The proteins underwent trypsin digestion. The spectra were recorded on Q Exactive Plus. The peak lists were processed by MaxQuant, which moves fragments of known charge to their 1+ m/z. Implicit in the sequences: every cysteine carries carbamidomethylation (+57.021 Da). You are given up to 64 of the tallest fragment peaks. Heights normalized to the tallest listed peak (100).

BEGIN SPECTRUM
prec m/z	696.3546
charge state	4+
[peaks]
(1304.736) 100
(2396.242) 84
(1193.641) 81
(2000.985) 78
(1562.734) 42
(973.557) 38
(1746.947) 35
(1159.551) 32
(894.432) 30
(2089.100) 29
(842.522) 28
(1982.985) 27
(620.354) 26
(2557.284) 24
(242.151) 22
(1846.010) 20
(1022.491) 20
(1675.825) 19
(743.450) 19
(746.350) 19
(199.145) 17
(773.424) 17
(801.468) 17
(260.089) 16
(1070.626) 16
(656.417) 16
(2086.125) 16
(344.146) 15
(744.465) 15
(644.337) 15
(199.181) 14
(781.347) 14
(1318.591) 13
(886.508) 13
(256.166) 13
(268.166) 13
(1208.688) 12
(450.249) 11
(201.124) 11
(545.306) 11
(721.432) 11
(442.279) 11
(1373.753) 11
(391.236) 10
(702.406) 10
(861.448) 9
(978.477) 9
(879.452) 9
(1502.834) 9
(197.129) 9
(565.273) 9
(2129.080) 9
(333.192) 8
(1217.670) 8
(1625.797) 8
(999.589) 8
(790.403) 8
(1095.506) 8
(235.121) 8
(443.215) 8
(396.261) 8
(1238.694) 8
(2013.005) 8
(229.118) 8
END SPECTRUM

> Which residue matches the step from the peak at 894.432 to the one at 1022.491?
They sit 128.059 apart, and that matches glutamine (Q) (residue mass 128.059).

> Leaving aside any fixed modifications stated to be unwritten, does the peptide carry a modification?
Negative.

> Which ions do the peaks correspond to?
450.249: y3 +FQR, 565.273: y4 +D, 781.347: y6 +SE, 894.432: y7 +L, 1022.491: y8 +Q, 1159.551: y9 +H, 746.350: y12++ +GFQ, 1562.734: y13 +A, 1675.825: y14 +L, 2000.985: y17 +PEV, 2129.080: y18 +K, 2396.242: y21 +PGI, 861.448: y22+++ +W, 2089.100: b19, 1982.985: y17-H2O, 242.151: internal-LAG, 268.166: internal-PGI, 396.261: internal-PGIK

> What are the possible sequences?
* EAWPGIKPEVLAGFQHQLSEDFQR | very strong